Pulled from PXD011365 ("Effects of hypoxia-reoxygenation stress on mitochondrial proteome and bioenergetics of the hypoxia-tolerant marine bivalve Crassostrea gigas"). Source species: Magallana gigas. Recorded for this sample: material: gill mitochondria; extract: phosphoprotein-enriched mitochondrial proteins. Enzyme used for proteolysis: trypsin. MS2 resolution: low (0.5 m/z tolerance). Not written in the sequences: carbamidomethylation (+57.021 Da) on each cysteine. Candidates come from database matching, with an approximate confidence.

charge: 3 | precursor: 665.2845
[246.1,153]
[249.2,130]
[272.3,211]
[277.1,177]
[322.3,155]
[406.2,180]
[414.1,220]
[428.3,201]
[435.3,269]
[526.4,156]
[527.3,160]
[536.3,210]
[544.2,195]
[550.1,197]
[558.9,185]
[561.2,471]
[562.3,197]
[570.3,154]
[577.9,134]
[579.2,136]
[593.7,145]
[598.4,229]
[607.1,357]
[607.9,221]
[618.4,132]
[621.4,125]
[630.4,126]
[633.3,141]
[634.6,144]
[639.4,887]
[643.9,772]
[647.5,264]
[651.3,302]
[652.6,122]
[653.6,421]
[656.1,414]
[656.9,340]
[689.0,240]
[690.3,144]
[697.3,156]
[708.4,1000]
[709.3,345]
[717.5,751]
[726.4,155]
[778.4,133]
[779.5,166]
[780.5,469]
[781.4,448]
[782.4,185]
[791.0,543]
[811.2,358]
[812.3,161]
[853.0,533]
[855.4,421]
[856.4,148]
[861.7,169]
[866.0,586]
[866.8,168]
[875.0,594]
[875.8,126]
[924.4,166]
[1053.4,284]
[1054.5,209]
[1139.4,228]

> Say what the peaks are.
b2+ (246.1), y2+ (272.3), b4+ (414.1), y7++ (428.3), y3+ (435.3), y4+ (536.3), b5-NH3+ (544.2), y9++ (550.1), b5+ (561.2), b5+ M+1 (562.3), b10++ (570.3), y10-H2O++ (598.4), y10++ (607.1), b6+ (618.4), y5-H2O+ (633.3), b11++ (643.9), y5+ (651.3), y11++ (689.0), y6-H2O+ (690.3), y6+ (708.4), y6+ M+1 (709.3), y12++ (717.5), b14++ (780.5), y13++ (791.0), b15-H2O++ (853.0), y7+ (855.4), y7+ M+1 (856.4), y15++ (875.0), b10+ (1139.4)

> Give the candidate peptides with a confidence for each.
MNPAFGYDDQFGDTYPR (confidence 0.99)

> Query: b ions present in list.
b2, b4, b5, b6, b10, b11 and b14.

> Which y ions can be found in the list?
y2, y3, y4, y5, y6, y7, y9, y10, y11, y12, y13 and y15.

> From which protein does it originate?
EGF-like domain-containing protein (A0A8W8JQE5), residues 1224 to 1240; number of other genes with the same peptide: 2.

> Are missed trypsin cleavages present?
No.